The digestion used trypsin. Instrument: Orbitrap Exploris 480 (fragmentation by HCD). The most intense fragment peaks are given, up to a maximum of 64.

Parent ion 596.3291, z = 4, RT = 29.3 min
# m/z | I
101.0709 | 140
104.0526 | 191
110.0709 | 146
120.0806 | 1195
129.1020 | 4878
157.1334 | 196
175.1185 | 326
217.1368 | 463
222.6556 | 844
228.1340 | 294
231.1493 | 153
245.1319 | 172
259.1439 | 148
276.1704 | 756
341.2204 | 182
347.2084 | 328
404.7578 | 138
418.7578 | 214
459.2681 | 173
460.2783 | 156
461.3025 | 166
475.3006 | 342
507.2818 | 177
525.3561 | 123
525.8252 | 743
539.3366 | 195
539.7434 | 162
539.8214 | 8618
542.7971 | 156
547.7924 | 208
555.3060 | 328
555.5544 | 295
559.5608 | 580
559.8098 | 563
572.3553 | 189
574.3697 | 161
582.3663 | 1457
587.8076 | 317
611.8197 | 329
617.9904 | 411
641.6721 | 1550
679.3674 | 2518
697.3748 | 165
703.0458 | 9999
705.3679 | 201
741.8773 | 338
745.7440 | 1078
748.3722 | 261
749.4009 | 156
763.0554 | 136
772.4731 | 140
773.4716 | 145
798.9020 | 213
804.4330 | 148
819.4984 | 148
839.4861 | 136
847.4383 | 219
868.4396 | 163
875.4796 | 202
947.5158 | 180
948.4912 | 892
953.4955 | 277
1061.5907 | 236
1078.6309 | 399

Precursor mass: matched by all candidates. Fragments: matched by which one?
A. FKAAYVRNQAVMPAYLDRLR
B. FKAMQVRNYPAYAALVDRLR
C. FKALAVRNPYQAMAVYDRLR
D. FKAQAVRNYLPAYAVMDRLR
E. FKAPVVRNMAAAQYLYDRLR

Answer: C, FKALAVRNPYQAMAVYDRLR. b and y ions matched: 7 for A, 8 for B, 13 for C, 8 for D and 7 for E.

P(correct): 0.99
Peak annotations: 101.0709 (imm Q), 104.0526 (imm M), 120.0806 (imm F), 175.1185 (y1), 222.6556 (y3(2+)), 259.1439 (b2-NH3), 276.1704 (b2), 347.2084 (b3), 547.7924 (y9(2+)), 559.5608 (y19(4+)), 559.8098 (y19(4+) M+1), 611.8197 (y10(2+)), 617.9904 (y15(3+)), 641.6721 (y16(3+)), 679.3674 (y17(3+)), 703.0458 (y18(3+)), 705.3679 (y5-NH3), 741.8773 (y12(2+)), 745.7440 (y19(3+)), 798.9020 (y13(2+)), 804.4330 (y6-NH3), 868.4396 (y14-NH3(2+)), 875.4796 (y7-NH3), 953.4955 (y16-NH3(2+))